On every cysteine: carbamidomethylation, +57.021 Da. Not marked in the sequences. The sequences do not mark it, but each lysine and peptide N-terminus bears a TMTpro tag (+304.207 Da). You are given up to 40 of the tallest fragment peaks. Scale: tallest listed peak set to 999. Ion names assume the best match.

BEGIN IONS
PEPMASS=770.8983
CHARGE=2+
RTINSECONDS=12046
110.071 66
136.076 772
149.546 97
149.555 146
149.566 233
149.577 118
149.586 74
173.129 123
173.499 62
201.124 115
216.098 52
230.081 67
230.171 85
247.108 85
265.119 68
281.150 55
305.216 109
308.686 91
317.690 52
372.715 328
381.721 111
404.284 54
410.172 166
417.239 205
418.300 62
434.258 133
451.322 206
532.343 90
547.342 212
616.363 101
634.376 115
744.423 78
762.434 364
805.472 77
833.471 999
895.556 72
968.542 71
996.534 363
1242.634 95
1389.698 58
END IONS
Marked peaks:
- 281.150: y2
- 434.258: b1
- 547.342: b2
- 634.376: b3
- 762.434: b4
- 833.471: b5
- 996.534: b6
- 616.363: b3-H2O
- 744.423: b4-H2O
- 1242.634: b8-H2O
- 805.472: a5
- 968.542: a6
- 173.129: internal IS-CO
- 201.124: internal IS
- 216.098: internal SQ
- 247.108: internal YT-H2O
- 265.119: internal YT
- 136.076: imm Y
- 305.216: tag ion
Top candidate: EISQAYYTVY
Conf.: high
Modifications: only the fixed ones
Monoisotopic mass: 1539.7782 Da
Precursor mass error: +2.5 ppm
Intensity explained: 62%
Backbone bonds with an ion: 7 of 9
Source protein: Annexin A3 (Anxa3, O35639)
Protein's organism: Mus musculus
Precursor neutral mass: 1539.782 Da

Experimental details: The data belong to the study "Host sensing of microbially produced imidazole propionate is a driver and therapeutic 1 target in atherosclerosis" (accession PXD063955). Sampled organism(s): Mus musculus. Protease for the digest: trypsin. The measurements used Orbitrap Fusion as the mass spectrometer and HCD for fragmentation.